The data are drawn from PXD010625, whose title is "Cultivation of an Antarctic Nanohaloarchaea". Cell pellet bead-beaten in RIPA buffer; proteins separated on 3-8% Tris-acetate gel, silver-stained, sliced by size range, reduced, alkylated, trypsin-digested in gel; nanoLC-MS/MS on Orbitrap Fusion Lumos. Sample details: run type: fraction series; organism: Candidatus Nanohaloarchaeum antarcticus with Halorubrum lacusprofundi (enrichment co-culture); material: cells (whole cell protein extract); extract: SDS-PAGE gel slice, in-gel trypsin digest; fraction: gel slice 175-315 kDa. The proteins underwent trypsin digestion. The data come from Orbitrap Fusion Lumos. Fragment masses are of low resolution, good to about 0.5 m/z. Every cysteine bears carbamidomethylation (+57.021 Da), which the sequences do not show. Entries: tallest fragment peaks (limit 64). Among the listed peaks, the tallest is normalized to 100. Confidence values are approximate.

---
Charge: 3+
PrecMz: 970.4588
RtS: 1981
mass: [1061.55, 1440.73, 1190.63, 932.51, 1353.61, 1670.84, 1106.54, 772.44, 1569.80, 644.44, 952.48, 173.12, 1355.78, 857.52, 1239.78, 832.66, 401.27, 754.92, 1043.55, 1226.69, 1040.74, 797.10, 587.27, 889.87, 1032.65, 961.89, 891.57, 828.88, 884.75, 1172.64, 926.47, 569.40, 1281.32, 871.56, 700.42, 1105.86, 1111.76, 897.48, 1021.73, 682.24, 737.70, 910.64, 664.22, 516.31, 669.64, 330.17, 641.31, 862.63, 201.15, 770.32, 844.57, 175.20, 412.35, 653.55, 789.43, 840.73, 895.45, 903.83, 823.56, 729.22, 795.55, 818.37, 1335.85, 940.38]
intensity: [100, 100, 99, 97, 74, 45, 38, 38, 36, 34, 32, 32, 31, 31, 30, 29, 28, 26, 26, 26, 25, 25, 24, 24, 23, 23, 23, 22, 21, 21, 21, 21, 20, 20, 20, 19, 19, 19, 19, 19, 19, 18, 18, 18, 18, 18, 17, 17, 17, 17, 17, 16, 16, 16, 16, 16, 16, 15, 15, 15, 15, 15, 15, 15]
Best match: SLEEGAIKPWQTESYEECQQDLIR
P(correct): 99%
Other possibilities: nothing close
PTMs: only the fixed ones
Elemental formula: C125H193N33O45S
Monoisotopic mass: 2908.3549 Da
Precursor mass error: -0.1 ppm
Bonds covered: 16 of 23
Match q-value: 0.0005
Precursor neutral mass: 2908.355 Da
Stretches of unproven order: S1-L2, E4-A6, K8-W10, Q20-D21
Marked peaks:
a2	173.12
y1	175.20
b2	201.15
b3	330.17
y3	401.27
b5 or y4	516.31
b6-H2O	569.40
b6	587.27
y5	644.44
b7	700.42
y17(3+)	737.70
y6	772.44
y22(3+)	903.83
y7	932.51
y16-H2O(2+)	1032.65
y8-H2O	1043.55
y8	1061.55
y17(2+)	1105.86
b10	1111.76
y9-H2O	1172.64
y9	1190.63
b11	1239.78
y10	1353.61
y11	1440.73
y12	1569.80
y13	1670.84